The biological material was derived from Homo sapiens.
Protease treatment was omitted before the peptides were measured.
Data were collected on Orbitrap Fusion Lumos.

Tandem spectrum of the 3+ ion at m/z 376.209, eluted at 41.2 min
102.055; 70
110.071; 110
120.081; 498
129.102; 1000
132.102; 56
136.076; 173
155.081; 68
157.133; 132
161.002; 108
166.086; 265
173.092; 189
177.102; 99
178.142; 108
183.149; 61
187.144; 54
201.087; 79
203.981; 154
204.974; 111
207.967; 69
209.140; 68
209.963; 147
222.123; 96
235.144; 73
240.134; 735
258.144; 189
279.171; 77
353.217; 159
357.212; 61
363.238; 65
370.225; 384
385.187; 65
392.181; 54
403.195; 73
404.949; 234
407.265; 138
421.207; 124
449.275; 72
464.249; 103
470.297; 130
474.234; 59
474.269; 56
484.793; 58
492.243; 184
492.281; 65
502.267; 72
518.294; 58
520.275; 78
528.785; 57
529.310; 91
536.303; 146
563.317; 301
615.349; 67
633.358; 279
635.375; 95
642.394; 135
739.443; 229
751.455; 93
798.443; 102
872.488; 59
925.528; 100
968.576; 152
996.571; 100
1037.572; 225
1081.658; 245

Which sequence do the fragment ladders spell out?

Converting the precursor at m/z 376.209 (3+) to neutral mass gives 1125.605 Da.

y fragments, read from the C-terminus, starting with one water and one proton (19.018):
y1 166.086: +147.068 = F
y2 279.171: +113.085 = L/I
y3 407.265: +128.094 = K
y4 536.303: +129.038 = E
y5 635.375: +99.072 = V
y6 798.443: +163.068 = Y
Delta (MH+ - last y): 328.17 = residues left unassigned

The b ions, taken from the N-terminus, build up from a proton (1.007):
b2 201.087: +200.080 = possibly A + E, or C + P (order not shown)
b4 492.243: +291.156 = possibly K + Y (order not shown)

From b 201.087, y 798.443 and the neutral mass: 128.09 = K

Result: (200.080 Da)KYVEKLF, incomplete where a mass is shown. I and L are not distinguished.

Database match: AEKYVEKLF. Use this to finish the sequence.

200.080: AE, 200.080 by calculation
Its calculated mass is 1125.607 Da, and the precursor gives 1125.605.

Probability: 0.99
Assignments:
120.081  imm(F)
166.086  y1
1037.572  y8-H2O
173.092  a2
492.243  b4
136.076  imm(Y)
536.303  y4
407.265  y3
470.297  internal VEKL
421.207  internal EKY
464.249  a4
798.443  y6
635.375  y5
201.087  b2
520.275  internal EKYV
279.171  y2
403.195  internal EKY-H2O
102.055  imm(E)
357.212  internal VEK
474.234  b4-H2O
518.294  y4-H2O
392.181  internal YVE